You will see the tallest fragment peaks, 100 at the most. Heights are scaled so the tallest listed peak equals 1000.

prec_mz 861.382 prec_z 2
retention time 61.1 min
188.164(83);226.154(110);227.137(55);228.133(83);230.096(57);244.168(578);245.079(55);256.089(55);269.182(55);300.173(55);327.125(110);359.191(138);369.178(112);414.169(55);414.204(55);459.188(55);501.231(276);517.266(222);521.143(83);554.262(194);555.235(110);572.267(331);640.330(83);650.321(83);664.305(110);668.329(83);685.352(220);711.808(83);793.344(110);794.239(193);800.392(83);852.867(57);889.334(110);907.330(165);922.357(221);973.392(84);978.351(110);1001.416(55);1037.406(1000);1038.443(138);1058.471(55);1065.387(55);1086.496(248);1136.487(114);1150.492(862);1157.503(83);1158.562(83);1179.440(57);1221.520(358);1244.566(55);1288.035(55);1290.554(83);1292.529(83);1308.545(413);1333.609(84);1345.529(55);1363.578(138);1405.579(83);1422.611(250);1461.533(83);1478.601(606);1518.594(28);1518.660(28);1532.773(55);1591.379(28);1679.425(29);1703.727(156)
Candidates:
  DALNSAIDEEM(ox)SADPK | 99%
Elemental formula: C69H112N18O31S
Bonds covered: 12 of 15
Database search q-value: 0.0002
Annotation: 226.154 y2-H2O+ | 227.137 y2-NH3+ | 228.133 int. LN | 244.168 y2+ | 245.079 int. DE | 359.191 y3+ | 414.204 b4+ | 501.231 b5+ | 517.266 y5+ | 554.262 b6-H2O+ | 555.235 b6-NH3+ | 572.267 b6+ | 664.305 y6+ | 668.329 b7-NH3+ | 685.352 b7+ | 711.808 y13++ | 793.344 y7+ | 800.392 b8+ | 852.867 p-NH3++ | 1037.406 y9+ | 1058.471 b10+ | 1086.496 y10-CH4SO+ | 1150.492 y10+ | 1221.520 y11+ | 1244.566 y12-CH4SO+ | 1290.554 y12-H2O+ | 1292.529 b12+ | 1308.545 y12+ | 1363.578 b13+ | 1405.579 y13-NH3+ | 1422.611 y13+ | 1478.601 b14+ | 1518.660 y14-NH3+

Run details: Organism(s): Arabidopsis thaliana. Proteins were cut into peptides with trypsin. The mass spectrometer was TripleTOF 5600.